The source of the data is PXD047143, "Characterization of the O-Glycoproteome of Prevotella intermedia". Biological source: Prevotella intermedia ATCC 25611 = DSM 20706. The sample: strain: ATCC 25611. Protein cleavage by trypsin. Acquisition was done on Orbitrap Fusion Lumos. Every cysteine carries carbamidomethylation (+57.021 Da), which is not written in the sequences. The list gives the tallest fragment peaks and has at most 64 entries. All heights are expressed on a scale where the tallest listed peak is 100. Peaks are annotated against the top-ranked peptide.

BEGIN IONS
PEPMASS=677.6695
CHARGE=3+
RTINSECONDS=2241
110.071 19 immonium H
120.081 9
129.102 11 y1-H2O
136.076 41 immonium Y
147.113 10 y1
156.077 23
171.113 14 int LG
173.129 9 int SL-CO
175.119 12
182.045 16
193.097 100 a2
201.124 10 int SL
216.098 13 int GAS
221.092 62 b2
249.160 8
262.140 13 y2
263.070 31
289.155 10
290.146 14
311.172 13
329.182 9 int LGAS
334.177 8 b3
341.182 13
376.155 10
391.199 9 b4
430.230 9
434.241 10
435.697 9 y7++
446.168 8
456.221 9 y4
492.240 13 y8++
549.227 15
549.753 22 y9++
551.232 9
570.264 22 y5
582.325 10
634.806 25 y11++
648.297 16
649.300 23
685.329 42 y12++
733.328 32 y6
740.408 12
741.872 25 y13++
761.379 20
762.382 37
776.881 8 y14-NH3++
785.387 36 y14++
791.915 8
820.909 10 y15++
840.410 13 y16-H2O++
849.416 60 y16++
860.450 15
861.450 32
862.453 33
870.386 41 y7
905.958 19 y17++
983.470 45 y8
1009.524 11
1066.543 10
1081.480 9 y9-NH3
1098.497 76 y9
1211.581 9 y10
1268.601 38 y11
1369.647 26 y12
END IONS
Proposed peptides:
#1 GYLGASLTGLDLHYNGHDK: 99%
PTMs: none
Molecular formula: C90H135N25O29
Precursor mass error: +0.5 ppm
Matched intensity: 68%
Neutral mass: 2029.987 Da
Residues the ladder does not order: G1-Y2, G16-H17